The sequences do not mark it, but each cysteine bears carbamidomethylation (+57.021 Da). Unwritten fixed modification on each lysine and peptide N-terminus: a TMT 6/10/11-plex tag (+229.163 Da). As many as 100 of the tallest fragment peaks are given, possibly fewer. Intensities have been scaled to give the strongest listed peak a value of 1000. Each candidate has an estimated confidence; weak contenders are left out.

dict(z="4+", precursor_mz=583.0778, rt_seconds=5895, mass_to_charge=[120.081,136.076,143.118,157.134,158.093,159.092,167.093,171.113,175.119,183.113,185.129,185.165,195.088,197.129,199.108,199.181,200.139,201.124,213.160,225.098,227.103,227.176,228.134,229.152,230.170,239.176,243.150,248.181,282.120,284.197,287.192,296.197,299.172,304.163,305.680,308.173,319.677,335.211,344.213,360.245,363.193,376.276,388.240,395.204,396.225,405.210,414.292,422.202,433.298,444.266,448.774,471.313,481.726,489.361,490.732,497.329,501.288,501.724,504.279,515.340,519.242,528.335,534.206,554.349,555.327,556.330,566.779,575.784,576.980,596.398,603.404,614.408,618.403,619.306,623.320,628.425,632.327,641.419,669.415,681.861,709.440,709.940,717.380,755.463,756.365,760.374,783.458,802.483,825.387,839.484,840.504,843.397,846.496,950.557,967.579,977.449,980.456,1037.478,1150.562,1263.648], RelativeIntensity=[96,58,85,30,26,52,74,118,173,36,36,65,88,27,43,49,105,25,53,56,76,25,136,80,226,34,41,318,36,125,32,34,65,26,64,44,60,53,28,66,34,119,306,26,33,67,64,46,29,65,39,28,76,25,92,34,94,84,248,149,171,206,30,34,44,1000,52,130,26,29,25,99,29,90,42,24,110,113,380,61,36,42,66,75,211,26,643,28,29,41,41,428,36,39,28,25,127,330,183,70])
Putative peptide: GTPALNIAVLLGHSHDVTER
P(correct): 99%
Modifications: only the fixed ones; Molecular formula: C99[13C]4H170N29[15N]O31; Precursor error: +2.9 ppm; Matched intensity: 75%; Cleavages seen: 18 of 19; Protein match: Glutamate receptor ionotropic, NMDA 2A (Grin2a, P35436); Species: Mus musculus; Order not fixed by the main ion series: P3-A4
Labelled peaks: b4+ = 556.330, b6+ = 783.458, y7+ = 843.397, b5+ = 669.415, y9+ = 1037.478, b2+ = 388.240, y4+ = 504.279, intact tag = 230.170, y6+ = 756.365, a4+ = 528.335, y10+ = 1150.562, y1+ = 175.119, y9++ = 519.242, int(LN) = 228.134, y10++ = 575.784, y8+ = 980.456, int(IAV) = 284.197, int(AV) = 171.113, a5+ = 641.419, y11++ = 632.327, int(LN-CO) = 200.139, y8++ = 490.732, y5+ = 619.306, int(GH) = 195.088, int(AV-CO) = 143.118, y8-H2O++ = 481.726, a6+ = 755.463, int(GH-CO) = 167.093, y11+ = 1263.648, y3+ = 405.210, a2+ = 360.245, y13++ = 717.380, int(ALN) = 299.172, int(VL-CO) = 185.165, y12++ = 681.861, int(HS) = 225.098, int(VL) = 213.160, y10-H2O++ = 566.779, int(LL-CO) = 199.181, y7++ = 422.202, int(LGH) = 308.173, int(TP) = 199.108, y11-H2O++ = 623.320, b8-NH3+ = 950.557, int(GHS) = 282.120, int(AL) = 185.129, int(VT-H2O) = 183.113, int(PALN) = 396.225, b1+ = 287.192, int(AL-CO) = 157.134, y7-H2O+ = 825.387, b8+ = 967.579, y2+ = 304.163, int(LGHS) = 395.204, y1-NH3+ = 158.093, int(VT) = 201.124, int(LL) = 227.176

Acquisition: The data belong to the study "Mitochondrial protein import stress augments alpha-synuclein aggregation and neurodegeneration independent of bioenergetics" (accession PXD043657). organism=Mus musculus. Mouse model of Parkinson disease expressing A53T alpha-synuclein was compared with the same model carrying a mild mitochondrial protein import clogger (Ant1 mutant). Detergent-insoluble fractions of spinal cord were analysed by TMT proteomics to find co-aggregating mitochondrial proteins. Sample conditions: material: spinal cord, Triton X-100 insoluble fraction; extract: 0.5% Triton X-100 insoluble fraction. Protease used: trypsin. Data acquired on Orbitrap Fusion Lumos.